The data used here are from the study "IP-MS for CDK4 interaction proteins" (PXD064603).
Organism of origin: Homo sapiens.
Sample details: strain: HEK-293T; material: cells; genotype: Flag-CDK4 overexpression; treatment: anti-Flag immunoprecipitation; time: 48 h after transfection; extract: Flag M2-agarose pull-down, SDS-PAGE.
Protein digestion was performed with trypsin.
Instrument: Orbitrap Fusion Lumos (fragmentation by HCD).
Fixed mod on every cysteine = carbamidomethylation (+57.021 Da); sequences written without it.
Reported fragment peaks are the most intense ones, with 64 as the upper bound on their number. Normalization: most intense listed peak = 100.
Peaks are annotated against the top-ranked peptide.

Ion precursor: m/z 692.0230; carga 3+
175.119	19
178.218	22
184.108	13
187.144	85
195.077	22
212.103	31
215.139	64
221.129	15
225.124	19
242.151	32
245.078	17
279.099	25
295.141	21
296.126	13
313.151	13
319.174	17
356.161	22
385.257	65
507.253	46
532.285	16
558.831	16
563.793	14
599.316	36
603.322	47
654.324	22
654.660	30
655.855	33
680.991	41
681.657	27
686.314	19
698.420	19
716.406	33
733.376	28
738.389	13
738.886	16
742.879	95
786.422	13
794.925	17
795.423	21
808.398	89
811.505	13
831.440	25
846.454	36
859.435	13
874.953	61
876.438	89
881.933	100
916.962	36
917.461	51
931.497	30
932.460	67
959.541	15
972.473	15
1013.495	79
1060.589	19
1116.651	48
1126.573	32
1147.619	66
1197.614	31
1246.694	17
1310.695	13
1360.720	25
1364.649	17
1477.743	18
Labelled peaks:
225.124	b2-NH3
242.151	b2
654.324	y17^3
654.660	y17^3+i
733.376	y6
738.389	y13^2
738.886	y13^2+i
786.422	y14-NH3^2
794.925	y14^2
795.423	y14^2+i
846.454	y7
859.435	y15^2
916.962	y16^2
917.461	y16^2+i
959.541	y8
972.473	y17-NH3^2
1060.589	y9
1147.619	y10
1246.694	y11
1360.720	y12
Top hit: LQN(deam)ELDNVSTLLEEAEKK
Assignment confidence: 0.95
Also possible: none
Elemental formula: C88H148N22O35 | Error: -0.3 ppm | Explained intensity: 24% | Cleavages seen: 12 of 17 | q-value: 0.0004 | Taxon: Homo sapiens | Precursor neutral mass: 2073.047 Da | Stretches of unproven order: E13-K18